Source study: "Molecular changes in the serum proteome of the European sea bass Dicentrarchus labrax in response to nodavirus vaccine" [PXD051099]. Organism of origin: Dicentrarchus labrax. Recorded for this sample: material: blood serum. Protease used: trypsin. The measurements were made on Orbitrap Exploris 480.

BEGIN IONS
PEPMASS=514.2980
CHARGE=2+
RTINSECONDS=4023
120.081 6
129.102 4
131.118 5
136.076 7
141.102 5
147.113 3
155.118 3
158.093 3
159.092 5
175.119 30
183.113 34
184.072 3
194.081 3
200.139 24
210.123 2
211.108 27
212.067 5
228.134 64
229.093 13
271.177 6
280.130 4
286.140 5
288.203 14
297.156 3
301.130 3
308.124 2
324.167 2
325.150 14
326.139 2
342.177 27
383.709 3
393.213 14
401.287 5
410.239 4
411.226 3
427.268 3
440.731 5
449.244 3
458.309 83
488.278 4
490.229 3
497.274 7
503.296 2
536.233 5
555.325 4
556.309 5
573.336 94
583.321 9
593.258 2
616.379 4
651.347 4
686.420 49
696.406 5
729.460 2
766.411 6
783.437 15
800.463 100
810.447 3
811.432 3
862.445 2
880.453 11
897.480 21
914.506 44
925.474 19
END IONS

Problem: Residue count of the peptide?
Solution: Residues: 9.

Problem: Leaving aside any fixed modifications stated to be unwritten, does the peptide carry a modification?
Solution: Nope.

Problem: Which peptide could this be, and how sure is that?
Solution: LNNLDGLLR
Probability: 99%
Not ruled out: -

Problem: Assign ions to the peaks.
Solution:
mz,ion
800.46,y7
573.34,y5
458.31,y4
228.13,b2
686.42,y6
914.51,y8
175.12,y1
211.11,b2-NH3
342.18,b3
200.14,a2
897.48,y8-NH3
783.44,y7-NH3
288.20,y2
325.15,b3-NH3
229.09,internal-NN
271.18,y2-NH3
401.29,y3
286.14,internal-LDG
556.31,y5-NH3
555.33,y5-H2O
449.24,y8-NH3(2+)
158.09,y1-NH3
324.17,b3-H2O
210.12,b2-H2O

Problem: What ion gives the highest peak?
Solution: m/z 800.463 is assigned as y7, that is, the last 7 residues (NLDGLLR), charge 1+.

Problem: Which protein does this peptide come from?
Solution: Alpha-2-macroglobulin (LOC127362163, A0A8P4KEH9), residues 977 to 985 (other genes whose proteins hold it: 11).